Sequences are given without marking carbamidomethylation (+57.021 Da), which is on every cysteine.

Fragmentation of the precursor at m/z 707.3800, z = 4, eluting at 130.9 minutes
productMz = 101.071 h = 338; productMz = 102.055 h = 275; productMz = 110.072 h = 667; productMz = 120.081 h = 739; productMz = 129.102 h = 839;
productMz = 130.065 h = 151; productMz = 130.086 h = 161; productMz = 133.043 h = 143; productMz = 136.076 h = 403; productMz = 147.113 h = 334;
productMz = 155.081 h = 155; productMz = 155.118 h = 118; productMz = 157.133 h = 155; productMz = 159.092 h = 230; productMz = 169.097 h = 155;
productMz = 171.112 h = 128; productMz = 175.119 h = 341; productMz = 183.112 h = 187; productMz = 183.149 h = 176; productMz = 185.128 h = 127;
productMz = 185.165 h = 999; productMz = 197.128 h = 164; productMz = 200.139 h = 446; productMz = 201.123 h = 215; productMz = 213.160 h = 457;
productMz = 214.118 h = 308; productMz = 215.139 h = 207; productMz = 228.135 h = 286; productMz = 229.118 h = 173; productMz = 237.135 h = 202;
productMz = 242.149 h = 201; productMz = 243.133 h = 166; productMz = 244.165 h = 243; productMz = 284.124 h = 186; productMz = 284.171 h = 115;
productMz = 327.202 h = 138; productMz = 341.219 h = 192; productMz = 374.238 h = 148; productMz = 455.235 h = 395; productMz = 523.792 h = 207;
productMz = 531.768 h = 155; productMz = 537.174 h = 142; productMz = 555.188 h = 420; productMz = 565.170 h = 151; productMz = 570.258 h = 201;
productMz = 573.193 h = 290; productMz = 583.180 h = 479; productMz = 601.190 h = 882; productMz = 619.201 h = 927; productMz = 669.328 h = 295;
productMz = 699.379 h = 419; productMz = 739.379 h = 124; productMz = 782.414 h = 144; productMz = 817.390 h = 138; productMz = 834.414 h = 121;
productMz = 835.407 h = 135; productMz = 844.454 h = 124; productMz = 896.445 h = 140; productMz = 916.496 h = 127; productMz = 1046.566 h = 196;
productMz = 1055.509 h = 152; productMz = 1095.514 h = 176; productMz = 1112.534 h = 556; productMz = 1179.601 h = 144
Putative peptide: VLQVLHQNNVELVNIGGTDIVDGNHK selected as M+1
Certainty: 90%
Other contenders: none
Modifications: none
Calculated monoisotopic mass: 2824.4832 Da
Source protein: Utrophin (UTRN, P46939)
Position in protein: 96-121
Observed mass: 2825.491 Da (M+1 peak)
Interpreted peaks: y1 (147.113); y2 (284.171); y4 (455.235); y5 (570.258); y6 (669.328); y7 (782.414); y10 (1055.509); y11 (1112.534); b2 (213.160); b3 (341.219); b9 (1046.566); b9^2+ (523.792); y1-H2O (129.102); y1-NH3 (130.086); y11-NH3 (1095.514); a2 (185.165); internal IGG (228.135); internal LVN (327.202); imm. Q (101.071); imm. E (102.055); imm. H (110.072)

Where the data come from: The analysed material came from Homo sapiens. Digestion protease: trypsin. Note that fragmentation was by HCD.